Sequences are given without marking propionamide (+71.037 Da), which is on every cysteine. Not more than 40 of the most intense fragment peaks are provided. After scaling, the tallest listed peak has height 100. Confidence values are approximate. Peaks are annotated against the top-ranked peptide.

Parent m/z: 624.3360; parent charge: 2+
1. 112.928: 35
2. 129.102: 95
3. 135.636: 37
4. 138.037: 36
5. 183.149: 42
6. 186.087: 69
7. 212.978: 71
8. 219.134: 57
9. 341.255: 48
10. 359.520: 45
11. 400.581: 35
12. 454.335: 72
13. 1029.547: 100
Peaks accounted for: b9 at 1029.55; b4 at 454.34; y2 at 219.13; b3 at 341.26
Call: KIVITDCGQLS
Chance of being right: 90%
Mods: only the fixed ones; Explained intensity: 37%; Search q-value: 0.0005; Protein's organism: Bos taurus

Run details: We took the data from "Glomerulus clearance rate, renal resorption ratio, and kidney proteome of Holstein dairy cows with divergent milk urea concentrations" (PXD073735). Species: Bos taurus. Conditions of this sample: strain: German Holstein; material: kidney cortex and medulla; medium: total mixed ration, 15% crude protein. Protein digestion was performed with trypsin. The mass spectrometer used for acquisition was Q Exactive HF.